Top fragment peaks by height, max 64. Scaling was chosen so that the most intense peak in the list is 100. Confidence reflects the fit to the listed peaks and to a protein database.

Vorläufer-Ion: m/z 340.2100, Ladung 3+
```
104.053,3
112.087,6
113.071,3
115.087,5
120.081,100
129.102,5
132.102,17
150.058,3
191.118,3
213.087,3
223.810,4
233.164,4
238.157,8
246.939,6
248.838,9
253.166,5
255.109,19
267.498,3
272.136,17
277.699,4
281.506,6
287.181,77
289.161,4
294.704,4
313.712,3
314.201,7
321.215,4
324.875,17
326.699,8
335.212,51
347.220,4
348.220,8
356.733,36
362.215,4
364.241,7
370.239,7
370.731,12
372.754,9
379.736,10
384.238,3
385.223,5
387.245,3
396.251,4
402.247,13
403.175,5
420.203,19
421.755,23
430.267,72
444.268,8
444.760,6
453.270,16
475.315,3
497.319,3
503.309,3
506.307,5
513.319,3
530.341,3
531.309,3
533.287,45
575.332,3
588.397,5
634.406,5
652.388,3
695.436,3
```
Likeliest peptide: DRIKRAFL
Confidence: 0.99
Mods: none
Intensity explained: 35%
Bond coverage: 6 of 7
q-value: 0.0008
From protein: Large ribosomal subunit protein eL34 (RPL34, P49207)
Observed mass: 1017.608 Da
Order not fixed by the main ion series: D1-R2
Peak assignments:
- imm R-NH3, 112.09
- imm F, 120.08
- y1, 132.10
- b2-NH3, 255.11
- b2, 272.14
- b5-NH3(2+), 326.70
- b5(2+), 335.21
- b6-NH3(2+), 362.22
- b6(2+), 370.73
- b3, 385.22
- b7(2+), 444.27
- int KRAF, 503.31
- y4, 506.31
- b4, 513.32
- y5, 634.41
- b5-NH3, 652.39

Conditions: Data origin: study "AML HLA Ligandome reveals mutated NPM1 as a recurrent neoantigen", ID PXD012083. Species: Homo sapiens. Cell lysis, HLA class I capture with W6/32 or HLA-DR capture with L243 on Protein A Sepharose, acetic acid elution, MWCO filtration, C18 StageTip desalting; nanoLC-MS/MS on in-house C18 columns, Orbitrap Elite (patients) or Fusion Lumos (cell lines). Sample details: material: peripheral blood mononuclear cells; clinical group: acute myeloid leukemia; extract: HLA-bound peptides (immunoprecipitation). The spectra come from peptides that were not subjected to protease digestion. The fragments were produced by HCD.